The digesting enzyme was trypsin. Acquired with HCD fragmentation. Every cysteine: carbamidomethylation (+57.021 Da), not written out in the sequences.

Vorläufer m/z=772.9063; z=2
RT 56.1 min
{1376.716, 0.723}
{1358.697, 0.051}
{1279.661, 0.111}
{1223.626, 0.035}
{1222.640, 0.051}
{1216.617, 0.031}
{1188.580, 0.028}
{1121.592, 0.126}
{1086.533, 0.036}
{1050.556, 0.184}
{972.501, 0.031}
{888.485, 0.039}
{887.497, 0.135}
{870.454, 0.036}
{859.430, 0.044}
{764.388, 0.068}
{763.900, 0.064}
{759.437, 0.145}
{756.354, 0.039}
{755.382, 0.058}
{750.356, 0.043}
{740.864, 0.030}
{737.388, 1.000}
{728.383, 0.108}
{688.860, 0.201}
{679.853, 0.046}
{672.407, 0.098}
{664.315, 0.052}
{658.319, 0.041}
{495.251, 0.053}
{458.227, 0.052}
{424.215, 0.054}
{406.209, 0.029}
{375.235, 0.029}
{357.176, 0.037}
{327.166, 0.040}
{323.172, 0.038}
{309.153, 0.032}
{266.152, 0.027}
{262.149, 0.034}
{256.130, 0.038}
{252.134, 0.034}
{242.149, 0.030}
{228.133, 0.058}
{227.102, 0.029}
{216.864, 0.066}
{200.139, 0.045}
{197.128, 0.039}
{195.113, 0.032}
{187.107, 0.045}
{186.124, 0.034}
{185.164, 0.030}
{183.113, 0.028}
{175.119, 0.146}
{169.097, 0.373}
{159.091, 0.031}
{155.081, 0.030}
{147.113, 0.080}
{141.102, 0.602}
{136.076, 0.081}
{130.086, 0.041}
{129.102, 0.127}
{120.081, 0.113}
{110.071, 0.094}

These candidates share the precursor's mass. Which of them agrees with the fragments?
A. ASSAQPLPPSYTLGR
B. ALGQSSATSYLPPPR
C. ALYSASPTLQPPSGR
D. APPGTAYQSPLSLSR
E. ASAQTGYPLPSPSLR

Answer: D
The b and y ions that match come to 2 for A, 3 for B, 2 for C, 19 for D and 3 for E.

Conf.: 0.99
Fragment assignments:
136.076	immonium Y
141.102	a2
155.081	internal PG
169.097	b2
175.119	y1
195.113	internal PP
252.134	internal PPG
256.130	internal PGT
262.149	y2
266.152	b3
323.172	b4
327.166	internal PGTA
375.235	y3
406.209	b5-H2O
424.215	b5
495.251	b6
658.319	b7
672.407	y6
679.853	y13-H2O++
688.860	y13++
728.383	y14-H2O++
737.388	y14++
759.437	y7
763.900	precursor-H2O++
764.388	precursor-NH3++
887.497	y8
1050.556	y9
1121.592	y10
1222.640	y11
1279.661	y12
1358.697	y13-H2O
1376.716	y13